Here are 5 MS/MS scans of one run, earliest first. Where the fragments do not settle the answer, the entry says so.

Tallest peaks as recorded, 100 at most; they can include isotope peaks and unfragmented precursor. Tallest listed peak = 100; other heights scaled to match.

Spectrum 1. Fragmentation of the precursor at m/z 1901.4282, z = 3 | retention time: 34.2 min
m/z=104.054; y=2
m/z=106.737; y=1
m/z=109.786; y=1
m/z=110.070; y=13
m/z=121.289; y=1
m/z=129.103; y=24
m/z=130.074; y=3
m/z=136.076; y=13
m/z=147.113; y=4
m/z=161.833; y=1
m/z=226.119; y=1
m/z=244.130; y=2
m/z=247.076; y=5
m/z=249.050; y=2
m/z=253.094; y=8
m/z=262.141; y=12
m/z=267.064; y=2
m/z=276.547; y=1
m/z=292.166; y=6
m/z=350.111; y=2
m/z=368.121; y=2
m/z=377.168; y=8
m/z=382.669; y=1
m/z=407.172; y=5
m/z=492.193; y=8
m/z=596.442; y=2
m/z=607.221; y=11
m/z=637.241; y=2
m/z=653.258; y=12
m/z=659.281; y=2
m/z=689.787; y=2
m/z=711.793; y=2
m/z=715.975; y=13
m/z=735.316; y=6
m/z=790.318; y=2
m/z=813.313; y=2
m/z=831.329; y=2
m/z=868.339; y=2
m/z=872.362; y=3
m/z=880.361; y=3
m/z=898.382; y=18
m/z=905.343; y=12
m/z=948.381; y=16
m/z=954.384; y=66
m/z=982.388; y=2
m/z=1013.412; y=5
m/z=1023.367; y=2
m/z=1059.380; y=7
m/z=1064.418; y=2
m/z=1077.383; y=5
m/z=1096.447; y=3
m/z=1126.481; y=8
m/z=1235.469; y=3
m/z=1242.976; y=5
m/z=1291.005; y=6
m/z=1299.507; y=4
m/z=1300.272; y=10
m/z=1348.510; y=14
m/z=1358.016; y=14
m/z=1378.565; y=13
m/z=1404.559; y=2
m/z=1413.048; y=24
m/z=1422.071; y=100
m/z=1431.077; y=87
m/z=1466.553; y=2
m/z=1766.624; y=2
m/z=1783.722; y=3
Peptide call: no peptide assigned

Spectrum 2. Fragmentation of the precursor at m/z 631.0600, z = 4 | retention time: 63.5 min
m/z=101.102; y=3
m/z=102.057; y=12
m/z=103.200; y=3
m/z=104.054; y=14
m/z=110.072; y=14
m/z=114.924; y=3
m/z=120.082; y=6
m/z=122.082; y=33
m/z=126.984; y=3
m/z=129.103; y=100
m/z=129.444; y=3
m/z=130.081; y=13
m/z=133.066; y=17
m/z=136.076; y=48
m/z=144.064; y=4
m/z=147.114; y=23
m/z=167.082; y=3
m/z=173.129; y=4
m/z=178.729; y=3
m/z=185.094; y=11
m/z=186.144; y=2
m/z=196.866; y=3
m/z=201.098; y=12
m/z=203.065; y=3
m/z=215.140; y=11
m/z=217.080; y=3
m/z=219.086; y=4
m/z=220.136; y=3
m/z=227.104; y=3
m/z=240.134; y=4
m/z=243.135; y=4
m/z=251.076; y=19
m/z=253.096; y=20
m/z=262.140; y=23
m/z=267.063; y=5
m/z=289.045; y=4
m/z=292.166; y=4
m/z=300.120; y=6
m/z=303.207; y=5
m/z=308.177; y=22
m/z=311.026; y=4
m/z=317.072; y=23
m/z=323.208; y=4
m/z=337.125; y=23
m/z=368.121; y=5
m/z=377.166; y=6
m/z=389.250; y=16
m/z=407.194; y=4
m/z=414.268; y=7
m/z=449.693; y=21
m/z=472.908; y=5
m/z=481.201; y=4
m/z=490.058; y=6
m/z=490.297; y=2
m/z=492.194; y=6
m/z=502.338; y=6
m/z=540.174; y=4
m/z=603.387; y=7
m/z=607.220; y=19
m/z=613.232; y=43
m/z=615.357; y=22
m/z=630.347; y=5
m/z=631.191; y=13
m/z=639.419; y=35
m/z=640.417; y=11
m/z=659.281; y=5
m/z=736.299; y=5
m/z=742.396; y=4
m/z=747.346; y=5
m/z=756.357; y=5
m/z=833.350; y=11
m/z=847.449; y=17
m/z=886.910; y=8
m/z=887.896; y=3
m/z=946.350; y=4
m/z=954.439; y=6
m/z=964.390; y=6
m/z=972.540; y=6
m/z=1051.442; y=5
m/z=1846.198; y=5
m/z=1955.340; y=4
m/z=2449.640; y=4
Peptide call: KTLFLEDYDETHVNSNPEGGKK (90%)
Calculated mass: 2520.2132 Da; Backbone bonds with an ion: 7 of 21
Assigned peaks: 147.114 (y1), 389.250 (y4), 615.357 (y6), 308.177 (y6^2), 756.357 (y14^2), 490.297 (b4), 603.387 (b5), 847.449 (b7), 129.103 (y1-18), 747.346 (y14-18^2), 102.057 (immonium E), 110.072 (immonium H), 120.082 (immonium F), 136.076 (immonium Y)

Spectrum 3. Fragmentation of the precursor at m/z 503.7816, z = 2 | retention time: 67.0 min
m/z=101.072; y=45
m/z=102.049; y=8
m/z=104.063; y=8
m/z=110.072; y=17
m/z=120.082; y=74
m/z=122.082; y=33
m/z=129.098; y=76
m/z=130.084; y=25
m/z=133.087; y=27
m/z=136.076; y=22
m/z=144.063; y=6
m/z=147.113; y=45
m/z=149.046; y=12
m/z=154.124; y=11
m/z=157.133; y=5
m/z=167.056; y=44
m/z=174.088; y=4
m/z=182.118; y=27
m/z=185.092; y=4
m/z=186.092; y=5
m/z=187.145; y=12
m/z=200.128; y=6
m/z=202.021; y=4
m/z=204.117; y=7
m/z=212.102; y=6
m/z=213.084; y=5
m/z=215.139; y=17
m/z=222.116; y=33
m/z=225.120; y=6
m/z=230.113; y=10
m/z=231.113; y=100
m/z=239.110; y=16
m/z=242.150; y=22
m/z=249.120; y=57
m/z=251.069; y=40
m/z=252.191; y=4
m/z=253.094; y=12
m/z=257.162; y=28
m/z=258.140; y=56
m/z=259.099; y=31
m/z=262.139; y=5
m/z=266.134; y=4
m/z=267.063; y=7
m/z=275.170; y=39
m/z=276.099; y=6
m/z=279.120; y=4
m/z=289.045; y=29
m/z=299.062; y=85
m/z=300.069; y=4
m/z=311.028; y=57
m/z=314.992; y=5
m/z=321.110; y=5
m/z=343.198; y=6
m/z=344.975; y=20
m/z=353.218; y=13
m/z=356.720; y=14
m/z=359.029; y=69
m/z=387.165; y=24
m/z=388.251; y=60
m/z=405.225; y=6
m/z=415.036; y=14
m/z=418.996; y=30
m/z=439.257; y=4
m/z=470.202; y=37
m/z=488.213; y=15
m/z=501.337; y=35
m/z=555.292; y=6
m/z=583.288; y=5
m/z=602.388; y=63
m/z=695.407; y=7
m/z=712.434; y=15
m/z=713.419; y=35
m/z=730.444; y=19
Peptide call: EFQTLLQK (99%)
Calculated mass: 1005.5495 Da; Backbone bonds with an ion: 7 of 7
Assigned peaks: 147.113 (y1), 275.170 (y2), 388.251 (y3), 501.337 (y4), 602.388 (y5), 730.444 (y6), 439.257 (y7^2), 130.084 (y1-17), 257.162 (y2-18), 258.140 (y2-17), 712.434 (y6-18), 713.419 (y6-17), 356.720 (y6-18^2), 387.165 (b3-18), 488.213 (b4-18), 249.120 (a2), 343.198 (int QTL), 101.072 (immonium Q), 120.082 (immonium F)

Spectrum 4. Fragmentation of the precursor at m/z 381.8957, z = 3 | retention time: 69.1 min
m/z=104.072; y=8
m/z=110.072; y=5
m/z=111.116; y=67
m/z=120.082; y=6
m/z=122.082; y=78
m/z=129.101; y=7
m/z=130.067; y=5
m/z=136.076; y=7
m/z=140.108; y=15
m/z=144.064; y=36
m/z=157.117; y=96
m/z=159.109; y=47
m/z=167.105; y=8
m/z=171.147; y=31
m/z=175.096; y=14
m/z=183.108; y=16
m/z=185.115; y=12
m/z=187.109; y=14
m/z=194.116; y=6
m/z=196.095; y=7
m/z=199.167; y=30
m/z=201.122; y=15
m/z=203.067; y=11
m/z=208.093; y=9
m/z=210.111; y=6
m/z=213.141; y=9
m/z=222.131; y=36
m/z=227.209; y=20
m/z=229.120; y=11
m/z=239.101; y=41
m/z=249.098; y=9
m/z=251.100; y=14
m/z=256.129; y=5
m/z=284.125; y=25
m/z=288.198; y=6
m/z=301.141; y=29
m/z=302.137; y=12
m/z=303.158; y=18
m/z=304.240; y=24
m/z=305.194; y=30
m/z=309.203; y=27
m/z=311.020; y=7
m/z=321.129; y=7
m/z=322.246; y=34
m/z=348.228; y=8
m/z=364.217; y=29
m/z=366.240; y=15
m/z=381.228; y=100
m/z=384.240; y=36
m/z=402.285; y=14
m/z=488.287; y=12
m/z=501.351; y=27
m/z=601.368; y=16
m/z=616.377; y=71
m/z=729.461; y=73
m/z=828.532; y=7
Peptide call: unidentified

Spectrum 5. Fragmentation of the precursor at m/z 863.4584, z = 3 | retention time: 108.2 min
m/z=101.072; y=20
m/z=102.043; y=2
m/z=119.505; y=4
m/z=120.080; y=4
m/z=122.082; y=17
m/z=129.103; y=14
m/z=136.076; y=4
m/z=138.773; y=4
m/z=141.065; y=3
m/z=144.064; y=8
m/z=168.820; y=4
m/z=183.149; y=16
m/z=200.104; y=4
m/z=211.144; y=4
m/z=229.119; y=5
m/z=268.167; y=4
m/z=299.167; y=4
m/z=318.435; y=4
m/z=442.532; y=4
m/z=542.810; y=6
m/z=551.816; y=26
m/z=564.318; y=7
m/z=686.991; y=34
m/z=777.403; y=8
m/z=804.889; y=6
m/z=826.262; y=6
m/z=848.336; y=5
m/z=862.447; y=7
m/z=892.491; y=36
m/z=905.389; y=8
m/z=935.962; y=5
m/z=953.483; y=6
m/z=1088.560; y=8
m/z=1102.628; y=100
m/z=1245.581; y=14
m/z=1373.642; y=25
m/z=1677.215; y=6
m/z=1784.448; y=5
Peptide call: ATNFYGGHGIVGAQIPLGTGLAFAQK (60%)
Assigned peaks: 564.318 (y5), 892.491 (y9), 1102.628 (y11), 551.816 (y11^2), 905.389 (b9), 1245.581 (b13), 1373.642 (b14), 129.103 (y1-18), 542.810 (y11-18^2), 183.149 (int IP-28), 200.104 (int AQ), 211.144 (int IP), 268.167 (int PLG), 101.072 (immonium Q), 120.080 (immonium F), 136.076 (immonium Y)

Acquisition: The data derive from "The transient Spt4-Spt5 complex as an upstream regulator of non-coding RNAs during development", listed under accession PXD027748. The sample comes from Paramecium tetraurelia. The study examines the role of the Spt4-Spt5 elongation complex in germline non-coding transcription during meiosis in Paramecium tetraurelia. Cells expressing 3xFLAG-tagged Spt4mB or Spt5m, and control cells, were harvested at the start of the sexual cycle, and anti-FLAG pull-downs were analysed by mass spectrometry to identify interacting proteins. Conditions of this sample: material: whole-cell extract; time: beginning of sexual cycle (meiosis); medium: WGP medium, then starved; extract: anti-FLAG immunoprecipitate. The proteins had been digested by trypsin. The instrument was Q Exactive.